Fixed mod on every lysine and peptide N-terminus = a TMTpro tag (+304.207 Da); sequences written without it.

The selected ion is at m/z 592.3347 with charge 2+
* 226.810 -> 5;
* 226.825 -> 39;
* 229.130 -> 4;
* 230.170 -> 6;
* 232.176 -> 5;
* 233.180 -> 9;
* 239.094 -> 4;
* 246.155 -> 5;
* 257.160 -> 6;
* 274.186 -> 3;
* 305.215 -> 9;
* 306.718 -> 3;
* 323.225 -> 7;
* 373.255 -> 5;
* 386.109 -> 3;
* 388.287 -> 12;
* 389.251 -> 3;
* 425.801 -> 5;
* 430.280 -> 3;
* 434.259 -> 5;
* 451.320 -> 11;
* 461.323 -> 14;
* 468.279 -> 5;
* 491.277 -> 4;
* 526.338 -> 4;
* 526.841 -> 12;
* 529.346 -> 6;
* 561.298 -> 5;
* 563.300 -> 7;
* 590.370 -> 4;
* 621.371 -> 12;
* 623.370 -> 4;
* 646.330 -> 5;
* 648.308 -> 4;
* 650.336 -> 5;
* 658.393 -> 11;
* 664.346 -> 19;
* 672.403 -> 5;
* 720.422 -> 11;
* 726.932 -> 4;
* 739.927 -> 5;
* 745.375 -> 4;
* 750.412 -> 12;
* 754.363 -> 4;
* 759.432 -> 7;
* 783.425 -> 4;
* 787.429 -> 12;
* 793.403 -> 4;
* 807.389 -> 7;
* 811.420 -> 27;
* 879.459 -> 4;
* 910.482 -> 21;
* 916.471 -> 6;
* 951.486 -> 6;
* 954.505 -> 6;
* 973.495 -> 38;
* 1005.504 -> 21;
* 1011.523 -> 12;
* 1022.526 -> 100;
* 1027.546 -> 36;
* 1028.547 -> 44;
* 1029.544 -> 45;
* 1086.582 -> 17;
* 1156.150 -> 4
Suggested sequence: EETFVVR
Chance of being right: 95%
PTMs: only the fixed ones; Calculated mass: 1182.6569 Da; Bond coverage: 5 of 6; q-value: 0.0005; Order taken from the database: V6-R7
Peak annotations: y2 = 274.186; y3 = 373.255; y5 = 621.371; y6 = 750.412; b1 = 434.259; b2 = 563.300; b3 = 664.346; b4 = 811.420; b5 = 910.482; y2-NH3 = 257.160; b3-H2O = 646.330; b4-H2O = 793.403; a4 = 783.425; tag ion = 305.215

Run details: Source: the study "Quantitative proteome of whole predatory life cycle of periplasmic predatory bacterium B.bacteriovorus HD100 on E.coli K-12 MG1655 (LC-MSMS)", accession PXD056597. The sample was sourced from Bdellovibrio bacteriovorus HD100. Experimental condition: strain: HD100 and K-12 MG1655; material: cell pellet; genotype: wild type; medium: Ca/HEPES buffer. Digestion protease: trypsin. The peptides were measured on Orbitrap Fusion Lumos.